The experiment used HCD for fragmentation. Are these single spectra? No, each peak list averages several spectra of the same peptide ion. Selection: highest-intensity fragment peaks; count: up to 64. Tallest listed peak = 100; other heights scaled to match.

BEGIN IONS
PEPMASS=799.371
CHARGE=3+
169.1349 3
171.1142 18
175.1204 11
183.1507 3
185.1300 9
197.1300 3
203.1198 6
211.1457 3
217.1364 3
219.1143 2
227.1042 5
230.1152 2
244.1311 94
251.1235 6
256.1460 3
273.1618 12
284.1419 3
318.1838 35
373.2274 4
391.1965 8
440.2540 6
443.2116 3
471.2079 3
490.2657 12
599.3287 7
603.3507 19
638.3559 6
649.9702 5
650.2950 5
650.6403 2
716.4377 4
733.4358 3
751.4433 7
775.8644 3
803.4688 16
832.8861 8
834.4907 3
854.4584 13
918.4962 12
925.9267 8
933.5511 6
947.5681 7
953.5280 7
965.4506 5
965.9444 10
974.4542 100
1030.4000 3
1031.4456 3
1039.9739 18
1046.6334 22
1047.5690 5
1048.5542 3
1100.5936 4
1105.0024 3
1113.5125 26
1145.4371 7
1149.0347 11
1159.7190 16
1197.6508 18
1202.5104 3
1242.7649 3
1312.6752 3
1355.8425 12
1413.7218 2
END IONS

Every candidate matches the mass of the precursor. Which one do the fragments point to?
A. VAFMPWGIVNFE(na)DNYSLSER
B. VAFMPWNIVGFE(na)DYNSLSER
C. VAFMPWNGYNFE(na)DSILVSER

Answer: C
b and y ions matched: 10 for A, 11 for B and 16 for C.

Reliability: very high
Assigned peaks: b2 171.1142, y1 175.1204, internal AF 219.1143, internal PW-CO 256.1460, internal PW 284.1419, b3 318.1838, y3 391.1965, y4 490.2657, y5 603.3507, y6 716.4377, y13^2+ 775.8644, y7 803.4688, y14^2+ 832.8861, y8 918.4962, y15^2+ 925.9267, y16-H2O^2+ 965.4506, y16-NH3^2+ 965.9444, y16^2+ 974.4542, y17^2+ 1039.9739, y18-NH3^2+ 1105.0024, y18^2+ 1113.5125, y19^2+ 1149.0347